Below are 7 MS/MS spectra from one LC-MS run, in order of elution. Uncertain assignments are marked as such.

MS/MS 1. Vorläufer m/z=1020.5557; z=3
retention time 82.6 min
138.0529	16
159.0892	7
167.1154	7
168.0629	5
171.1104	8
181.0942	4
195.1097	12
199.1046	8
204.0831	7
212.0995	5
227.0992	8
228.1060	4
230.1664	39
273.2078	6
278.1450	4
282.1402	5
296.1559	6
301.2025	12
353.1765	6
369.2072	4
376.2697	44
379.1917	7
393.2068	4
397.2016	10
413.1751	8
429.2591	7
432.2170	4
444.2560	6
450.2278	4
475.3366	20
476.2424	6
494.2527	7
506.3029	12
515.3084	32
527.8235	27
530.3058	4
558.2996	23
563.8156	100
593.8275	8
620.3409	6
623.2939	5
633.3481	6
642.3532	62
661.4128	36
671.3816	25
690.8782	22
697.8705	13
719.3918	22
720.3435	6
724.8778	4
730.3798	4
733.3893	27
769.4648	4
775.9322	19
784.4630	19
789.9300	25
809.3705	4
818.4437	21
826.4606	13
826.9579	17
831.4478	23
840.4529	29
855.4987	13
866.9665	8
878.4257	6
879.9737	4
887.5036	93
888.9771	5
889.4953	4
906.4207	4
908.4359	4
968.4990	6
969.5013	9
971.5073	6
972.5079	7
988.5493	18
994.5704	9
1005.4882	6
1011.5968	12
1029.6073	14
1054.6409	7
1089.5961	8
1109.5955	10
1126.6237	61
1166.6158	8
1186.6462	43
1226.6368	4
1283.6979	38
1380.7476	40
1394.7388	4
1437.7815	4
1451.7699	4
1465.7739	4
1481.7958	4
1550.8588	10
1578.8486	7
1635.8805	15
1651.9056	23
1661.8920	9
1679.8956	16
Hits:
- [TMT6plex]-AQEILARDGPNALTPPPTTPEWVK[TMT6plex] 99%
Labelled peaks: imm(W) = 159.0892, int. PP-CO = 167.1154, int. TP-CO = 171.1104, int. TP-H2O = 181.0942, int. PP = 195.1097, int. TP = 199.1046, int. PN = 212.0995, int. PE = 227.0992, intact tag = 230.1664, a1 = 273.2078, int. TPP-H2O = 278.1450, int. TPP = 296.1559, b1 = 301.2025, y1 = 376.2697, int. TPPP = 393.2068, int. PPTT = 397.2016, int. PEW = 413.1751, b2 = 429.2591, y5++ = 444.2560, y2 = 475.3366, int. PPPTT = 494.2527, b7++ = 506.3029, a3 = 530.3058, b3 = 558.2996, b8++ = 563.8156, y8++ = 593.8275, int. PPTTPE = 623.2939, y9-H2O++ = 633.3481, y9++ = 642.3532, y3 = 661.4128, b4 = 671.3816, y10++ = 690.8782, b11++ = 697.8705, b12-NH3++ = 724.8778, b12++ = 733.3893, b5 = 784.4630, b13++ = 789.9300, b14-H2O++ = 831.4478, b14++ = 840.4529, b6 = 855.4987, b15-H2O++ = 879.9737, y5 = 887.5036, b15++ = 888.9771, y6 = 988.5493, b7-NH3 = 994.5704, b7 = 1011.5968, y7 = 1089.5961, b8-NH3 = 1109.5955, b8 = 1126.6237, b9-NH3 = 1166.6158, y8 = 1186.6462, y9 = 1283.6979, y10 = 1380.7476, b11 = 1394.7388, a12 = 1437.7815, b12 = 1465.7739, y11 = 1481.7958, a13 = 1550.8588, b13 = 1578.8486, a14 = 1651.9056, b14-H2O = 1661.8920, b14 = 1679.8956

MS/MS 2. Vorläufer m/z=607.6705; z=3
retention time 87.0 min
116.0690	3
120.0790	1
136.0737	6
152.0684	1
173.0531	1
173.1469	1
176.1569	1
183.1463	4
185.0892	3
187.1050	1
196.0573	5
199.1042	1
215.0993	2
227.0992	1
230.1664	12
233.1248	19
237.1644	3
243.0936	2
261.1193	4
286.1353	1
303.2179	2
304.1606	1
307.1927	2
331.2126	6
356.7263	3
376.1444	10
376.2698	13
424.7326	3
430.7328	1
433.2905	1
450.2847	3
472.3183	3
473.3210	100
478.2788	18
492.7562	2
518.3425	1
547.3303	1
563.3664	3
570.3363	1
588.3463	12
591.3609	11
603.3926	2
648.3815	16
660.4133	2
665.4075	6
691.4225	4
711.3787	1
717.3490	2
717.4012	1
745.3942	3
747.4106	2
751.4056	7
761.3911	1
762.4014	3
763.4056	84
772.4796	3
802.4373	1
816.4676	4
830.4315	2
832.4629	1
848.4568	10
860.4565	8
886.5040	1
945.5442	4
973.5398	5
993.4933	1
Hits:
- [TMT6plex]-TFLGDPIPYDPK[TMT6plex] 99%
Labelled peaks: imm(F) = 120.0790, imm(Y) = 136.0737, int. GD = 173.0531, intact tag = 230.1664, int. PY-CO = 233.1248, y2++ = 237.1644, int. PY = 261.1193, int. LGD = 286.1353, a1 = 303.2179, b1 = 331.2126, int. PYD = 376.1444, y1 = 376.2698, y5++ = 424.7326, a2 = 450.2847, y2 = 473.3210, b2 = 478.2788, a3 = 563.3664, y3-H2O = 570.3363, y3 = 588.3463, b3 = 591.3609, b4 = 648.3815, b5-H2O = 745.3942, y4 = 751.4056, b5 = 763.4056, a6 = 832.4629, y5 = 848.4568, b6 = 860.4565, a7 = 945.5442, b7 = 973.5398

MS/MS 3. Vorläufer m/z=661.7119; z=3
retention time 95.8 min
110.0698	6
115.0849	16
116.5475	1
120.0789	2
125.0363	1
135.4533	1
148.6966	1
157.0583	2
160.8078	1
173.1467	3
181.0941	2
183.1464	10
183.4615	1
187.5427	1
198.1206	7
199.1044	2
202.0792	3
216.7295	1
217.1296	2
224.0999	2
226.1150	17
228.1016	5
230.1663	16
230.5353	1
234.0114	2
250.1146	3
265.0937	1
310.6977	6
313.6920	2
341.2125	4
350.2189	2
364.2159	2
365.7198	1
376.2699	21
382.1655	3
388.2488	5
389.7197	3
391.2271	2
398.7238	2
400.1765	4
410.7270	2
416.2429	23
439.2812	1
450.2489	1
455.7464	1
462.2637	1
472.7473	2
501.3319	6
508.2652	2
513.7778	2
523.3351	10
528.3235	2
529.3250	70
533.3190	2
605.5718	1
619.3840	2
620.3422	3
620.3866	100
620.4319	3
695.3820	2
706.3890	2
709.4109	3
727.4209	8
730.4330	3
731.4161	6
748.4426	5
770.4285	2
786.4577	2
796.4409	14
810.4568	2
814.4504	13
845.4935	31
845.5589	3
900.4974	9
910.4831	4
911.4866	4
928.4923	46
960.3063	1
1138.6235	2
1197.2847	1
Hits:
- [TMT6plex]-WIPTSNPLPQPFK[TMT6plex] 99%
Labelled peaks: imm(F) = 120.0789, int. PT-H2O = 181.0941, int. PQ-CO = 198.1206, int. PT = 199.1044, int. SN = 202.0792, int. PQ = 226.1150, intact tag = 230.1663, y3++ = 310.6977, y1 = 376.2699, a1 = 388.2488, int. PTSN = 400.1765, b1 = 416.2429, a2 = 501.3319, y2 = 523.3351, b2 = 529.3250, y9-NH3++ = 620.3422, y3 = 620.3866, b4-H2O = 709.4109, b4 = 727.4209, y4-H2O = 730.4330, y4-NH3 = 731.4161, y4 = 748.4426, a5 = 786.4577, b5-H2O = 796.4409, b5 = 814.4504, y5 = 845.4935, a6 = 900.4974, b6-H2O = 910.4831, b6-H2O M+1 = 911.4866, b6 = 928.4923, b8 = 1138.6235

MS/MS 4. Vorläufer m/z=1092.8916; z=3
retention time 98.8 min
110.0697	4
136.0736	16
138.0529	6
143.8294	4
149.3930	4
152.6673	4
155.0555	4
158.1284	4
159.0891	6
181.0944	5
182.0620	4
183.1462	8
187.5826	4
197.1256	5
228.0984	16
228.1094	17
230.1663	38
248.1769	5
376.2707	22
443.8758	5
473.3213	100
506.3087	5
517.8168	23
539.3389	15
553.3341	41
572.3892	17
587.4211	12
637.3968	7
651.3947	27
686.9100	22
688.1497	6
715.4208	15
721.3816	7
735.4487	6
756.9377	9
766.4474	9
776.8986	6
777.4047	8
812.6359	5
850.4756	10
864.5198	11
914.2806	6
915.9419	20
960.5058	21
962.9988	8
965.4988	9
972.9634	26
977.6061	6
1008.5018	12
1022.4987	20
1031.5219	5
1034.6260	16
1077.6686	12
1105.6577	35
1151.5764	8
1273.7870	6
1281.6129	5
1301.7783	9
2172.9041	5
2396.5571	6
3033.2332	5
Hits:
- [TMT6plex]-K[TMT6plex]QYVGAAHGMAGIYYM[Oxidation]LM[Oxidation]QPEAK[TMT6plex] 35%
- [TMT6plex]-K[TMT6plex]QYVGAAHGM[Oxidation]AGIYYMLM[Oxidation]QPEAK[TMT6plex] 30%
- [TMT6plex]-K[TMT6plex]QYVGAAHGM[Oxidation]AGIYYM[Oxidation]LMQPEAK[TMT6plex] 25%
Same sequence; the site is what is uncertain.
Labelled peaks, assuming the first: imm(H) = 110.0697, imm(Y) = 136.0736, intact tag = 230.1663, y1 = 376.2707, b5++ = 517.8168, b6++ = 553.3341, b1 = 587.4211, b4 = 977.6061, b5 = 1034.6260, a6 = 1077.6686, b6 = 1105.6577, y21++ = 1281.6129

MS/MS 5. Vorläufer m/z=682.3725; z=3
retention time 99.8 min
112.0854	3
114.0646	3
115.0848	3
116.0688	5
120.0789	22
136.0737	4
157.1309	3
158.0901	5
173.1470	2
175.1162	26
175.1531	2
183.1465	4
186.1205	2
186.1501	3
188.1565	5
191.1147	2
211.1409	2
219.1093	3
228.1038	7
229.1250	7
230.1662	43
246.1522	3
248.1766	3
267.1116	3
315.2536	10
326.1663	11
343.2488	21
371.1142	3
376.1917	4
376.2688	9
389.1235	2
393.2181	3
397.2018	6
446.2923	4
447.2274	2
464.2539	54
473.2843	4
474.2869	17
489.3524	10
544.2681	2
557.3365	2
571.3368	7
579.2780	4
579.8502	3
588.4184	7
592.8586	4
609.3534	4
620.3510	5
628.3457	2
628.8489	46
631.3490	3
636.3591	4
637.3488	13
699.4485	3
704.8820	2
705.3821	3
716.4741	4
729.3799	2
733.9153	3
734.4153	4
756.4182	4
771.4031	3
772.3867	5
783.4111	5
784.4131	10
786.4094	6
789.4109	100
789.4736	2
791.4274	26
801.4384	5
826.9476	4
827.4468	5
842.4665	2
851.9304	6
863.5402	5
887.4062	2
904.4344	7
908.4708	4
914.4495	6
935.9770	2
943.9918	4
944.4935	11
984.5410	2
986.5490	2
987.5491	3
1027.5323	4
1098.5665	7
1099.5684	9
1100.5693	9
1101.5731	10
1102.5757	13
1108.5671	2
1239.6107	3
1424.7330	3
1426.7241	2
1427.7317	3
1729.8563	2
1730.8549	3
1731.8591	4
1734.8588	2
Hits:
- [TMT6plex]-LMYFK[TMT6plex]DPLDAFAR 99%
Labelled peaks: imm(R-NH3) = 112.0854, imm(F) = 120.0789, imm(Y) = 136.0737, y1-NH3 = 158.0901, y1 = 175.1162, int. PL-CO = 183.1465, int. AF-CO = 191.1147, int. PL = 211.1409, int. AF = 219.1093, y2-NH3 = 229.1250, intact tag = 230.1662, y2 = 246.1522, a1 = 315.2536, int. DPL = 326.1663, b1 = 343.2488, y3-NH3 = 376.1917, y3 = 393.2181, int. PLDA = 397.2018, a2 = 446.2923, y4-NH3 = 447.2274, y4 = 464.2539, int. K[TMT6plex]D = 473.2843, b2 = 474.2869, int. PLDAF = 544.2681, b5++ = 571.3368, y5 = 579.2780, a3 = 609.3534, int. FK[TMT6plex]D = 620.3510, b6++ = 628.8489, y9++ = 631.3490, b3 = 637.3488, y10++ = 704.8820, y10++ M+1 = 705.3821, b8++ = 733.9153, b8++ M+1 = 734.4153, a4 = 756.4182, y7-H2O = 771.4031, y7-NH3 = 772.3867, int. YFK[TMT6plex]D = 783.4111, b4 = 784.4131, y11++ = 786.4094, y7 = 789.4109, b9++ = 791.4274, b10++ = 826.9476, b10++ M+1 = 827.4468, y12++ = 851.9304, y8-NH3 = 887.4062, y8 = 904.4344

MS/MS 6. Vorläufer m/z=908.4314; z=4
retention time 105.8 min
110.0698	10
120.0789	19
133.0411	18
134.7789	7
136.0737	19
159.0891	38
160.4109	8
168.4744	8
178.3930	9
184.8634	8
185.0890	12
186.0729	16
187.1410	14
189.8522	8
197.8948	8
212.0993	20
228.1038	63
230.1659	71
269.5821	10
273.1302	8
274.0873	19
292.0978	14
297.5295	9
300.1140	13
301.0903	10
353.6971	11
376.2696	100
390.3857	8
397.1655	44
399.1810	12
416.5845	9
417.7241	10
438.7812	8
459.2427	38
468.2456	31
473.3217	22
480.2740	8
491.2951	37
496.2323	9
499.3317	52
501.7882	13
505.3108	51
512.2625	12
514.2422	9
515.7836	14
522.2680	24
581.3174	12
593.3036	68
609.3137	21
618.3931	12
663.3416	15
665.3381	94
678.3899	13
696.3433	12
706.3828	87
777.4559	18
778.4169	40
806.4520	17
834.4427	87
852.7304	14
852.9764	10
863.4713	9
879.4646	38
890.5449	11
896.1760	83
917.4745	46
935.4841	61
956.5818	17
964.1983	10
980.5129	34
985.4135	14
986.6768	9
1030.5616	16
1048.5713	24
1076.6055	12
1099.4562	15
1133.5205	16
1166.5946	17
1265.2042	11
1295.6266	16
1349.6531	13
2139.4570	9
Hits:
- [TMT6plex]-YEALQTLC[Carbamidomethyl]SAPPSDVLSC[Carbamidomethyl]ENWTTLC[Carbamidomethyl]EK[TMT6plex] 90%
Labelled peaks: imm(C(cam)) = 133.0411, imm(Y) = 136.0737, imm(W) = 159.0891, intact tag = 230.1659, int. PSD = 300.1140, y1 = 376.2696, int. PPSD = 397.1655, int. PSDV = 399.1810, int. PPSDV = 496.2323, y2 = 505.3108, int. PSDVL = 512.2625, b2 = 522.2680, b3 = 593.3036, int. PPSDVL = 609.3137, y3 = 665.3381, a4 = 678.3899, b4 = 706.3828, y4 = 778.4169, a5 = 806.4520, b5 = 834.4427, y5 = 879.4646, b6-H2O = 917.4745, b6 = 935.4841, y6 = 980.5129, b7-H2O = 1030.5616, b7 = 1048.5713, y7 = 1166.5946, b9 = 1295.6266

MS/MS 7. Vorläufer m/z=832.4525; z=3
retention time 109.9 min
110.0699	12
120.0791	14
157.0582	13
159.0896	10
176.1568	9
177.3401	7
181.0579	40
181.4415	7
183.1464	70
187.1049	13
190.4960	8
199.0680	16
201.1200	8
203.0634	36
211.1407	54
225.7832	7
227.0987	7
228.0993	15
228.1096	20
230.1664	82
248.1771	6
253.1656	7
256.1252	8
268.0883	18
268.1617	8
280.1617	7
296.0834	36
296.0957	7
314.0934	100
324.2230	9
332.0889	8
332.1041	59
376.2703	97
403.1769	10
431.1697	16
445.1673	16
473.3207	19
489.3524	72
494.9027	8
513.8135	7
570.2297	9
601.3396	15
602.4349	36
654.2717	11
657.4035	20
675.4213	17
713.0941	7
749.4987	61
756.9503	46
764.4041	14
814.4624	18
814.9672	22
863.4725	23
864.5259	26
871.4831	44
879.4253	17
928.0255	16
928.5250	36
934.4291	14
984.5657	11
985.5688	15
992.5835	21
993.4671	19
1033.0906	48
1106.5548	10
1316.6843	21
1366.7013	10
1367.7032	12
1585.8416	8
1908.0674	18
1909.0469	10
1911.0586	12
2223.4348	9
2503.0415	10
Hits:
- [Acetyl]-SSDVPLLNDYK[TMT6plex]QDFLLK[TMT6plex] 99%
Labelled peaks: imm(F) = 120.0791, int. PL-CO = 183.1464, b2-H2O = 199.0680, int. SD = 203.0634, int. PL = 211.1407, intact tag = 230.1664, b3-H2O = 314.0934, int. PLL = 324.2230, b3 = 332.1041, y1 = 376.2703, a4 = 403.1769, b4 = 431.1697, y2 = 489.3524, int. K[TMT6plex]QD = 601.3396, y3 = 602.4349, y7++ = 675.4213, y4 = 749.4987, y8++ = 756.9503, int. DYK[TMT6plex]Q = 764.4041, y9++ = 814.4624, y9++ M+1 = 814.9672, y5 = 864.5259, y10++ = 871.4831, y11++ = 928.0255, y12++ = 984.5657, y6 = 992.5835, y13++ = 1033.0906

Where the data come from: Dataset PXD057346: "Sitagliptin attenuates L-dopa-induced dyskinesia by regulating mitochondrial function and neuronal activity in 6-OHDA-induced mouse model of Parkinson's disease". Sample source (organism): Mus musculus. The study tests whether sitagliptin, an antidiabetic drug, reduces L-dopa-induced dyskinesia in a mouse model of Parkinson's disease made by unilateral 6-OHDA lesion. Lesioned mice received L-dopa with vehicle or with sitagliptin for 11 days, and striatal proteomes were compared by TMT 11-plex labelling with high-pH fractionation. Sample conditions: run type: fraction series; material: striatum; mixed conditions: vehicle + L-dopa and sitagliptin + L-dopa; fraction: fraction 05. Digestion enzyme: trypsin. Instrument and fragmentation method: Orbitrap Exploris 240, HCD.